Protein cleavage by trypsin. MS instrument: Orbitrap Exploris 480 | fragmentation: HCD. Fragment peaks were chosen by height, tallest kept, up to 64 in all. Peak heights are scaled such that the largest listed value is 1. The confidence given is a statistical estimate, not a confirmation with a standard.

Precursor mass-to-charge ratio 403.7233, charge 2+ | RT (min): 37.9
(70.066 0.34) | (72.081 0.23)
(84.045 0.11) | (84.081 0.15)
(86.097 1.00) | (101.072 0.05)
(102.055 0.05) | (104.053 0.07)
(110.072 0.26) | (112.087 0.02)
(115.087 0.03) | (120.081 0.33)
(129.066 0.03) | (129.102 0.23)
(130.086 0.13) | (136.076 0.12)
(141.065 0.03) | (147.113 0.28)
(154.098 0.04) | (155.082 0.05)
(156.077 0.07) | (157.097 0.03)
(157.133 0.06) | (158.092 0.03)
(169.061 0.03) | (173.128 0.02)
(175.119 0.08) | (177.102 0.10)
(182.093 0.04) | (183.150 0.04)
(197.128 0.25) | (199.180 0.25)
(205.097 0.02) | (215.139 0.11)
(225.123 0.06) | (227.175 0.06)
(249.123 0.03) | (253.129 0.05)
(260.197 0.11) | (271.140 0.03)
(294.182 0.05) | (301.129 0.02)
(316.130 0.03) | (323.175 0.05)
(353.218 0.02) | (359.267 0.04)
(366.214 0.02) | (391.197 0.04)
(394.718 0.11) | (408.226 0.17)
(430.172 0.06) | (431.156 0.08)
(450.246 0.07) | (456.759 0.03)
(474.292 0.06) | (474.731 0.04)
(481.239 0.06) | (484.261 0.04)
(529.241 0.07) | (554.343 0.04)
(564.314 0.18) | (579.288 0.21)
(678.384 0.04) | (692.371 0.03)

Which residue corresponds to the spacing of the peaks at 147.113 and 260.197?
Taking the difference yields 113.084, in agreement with leucine or isoleucine (L/I), residue mass 113.084.

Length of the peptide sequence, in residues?
7 residues.

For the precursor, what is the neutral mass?
M = (m/z − 1.00728) × 2 = 805.432 Da.

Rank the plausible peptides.
QGFDVIK (near certain)

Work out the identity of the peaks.
147.113 y1 | 260.197 y2 | 359.267 y3 | 474.292 y4 | 678.384 y6 | 129.102 y1-H2O | 130.086 y1-NH3 | 169.061 b2-NH3 | 316.130 b3-NH3 | 430.172 b4-H2O | 431.156 b4-NH3 | 529.241 b5-H2O | 101.072 a1 | 158.092 a2 | 394.718 precursor-H2O^2 | 177.102 int(GF-CO) | 205.097 int(GF) | 72.081 imm V | 84.045 imm Q-NH3 | 84.081 imm K-NH3 | 86.097 imm L/I | 120.081 imm F

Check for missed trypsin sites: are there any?
It has none.

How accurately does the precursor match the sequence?
With a calculated m/z of 403.7240, the error comes to -1.7 ppm.